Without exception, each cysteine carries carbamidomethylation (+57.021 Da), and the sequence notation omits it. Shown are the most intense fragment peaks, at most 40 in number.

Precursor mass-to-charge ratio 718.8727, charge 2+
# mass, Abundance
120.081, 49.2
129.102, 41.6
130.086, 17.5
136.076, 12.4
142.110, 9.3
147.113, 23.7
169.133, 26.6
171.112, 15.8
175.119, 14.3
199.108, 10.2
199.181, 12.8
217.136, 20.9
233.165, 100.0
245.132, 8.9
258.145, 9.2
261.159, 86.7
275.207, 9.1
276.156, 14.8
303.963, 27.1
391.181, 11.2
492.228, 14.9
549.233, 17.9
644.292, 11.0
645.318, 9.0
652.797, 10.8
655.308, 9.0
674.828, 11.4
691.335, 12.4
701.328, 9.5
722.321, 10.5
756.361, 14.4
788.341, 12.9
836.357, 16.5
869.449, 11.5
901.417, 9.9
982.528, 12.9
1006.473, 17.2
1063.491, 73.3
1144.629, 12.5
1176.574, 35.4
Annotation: 147.113: y1 +K | 276.156: y2 +E | 391.181: y3 +N(+0.98) | 492.228: y4 +T | 722.321: y6 +TE | 836.357: y7 +N | 1006.473: y9 +GL | 1063.491: y10 +G | 1176.574: y11 +I | 261.159: b2 +LF | 129.102: y1-H2O | 130.086: y1-NH3 | 258.145: y2-H2O | 233.165: a2 | 171.112: internal IG | 120.081: F immonium
Leading candidate: LFIGGLNTETN(+0.98)EK (high)
Modifications: deamidation on N11
Formula: C63H101N15O23
Error: +7.9 ppm
Matched intensity: 63%
Cleavages seen: 9 of 12
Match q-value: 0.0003
Precursor neutral mass: 1435.731 Da

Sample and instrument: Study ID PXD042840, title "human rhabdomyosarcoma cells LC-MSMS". Origin (species): Homo sapiens. Conditions of this sample: run type: blank. The digestion used trypsin. The spectra come from Q Exactive HF, and fragmentation was by HCD.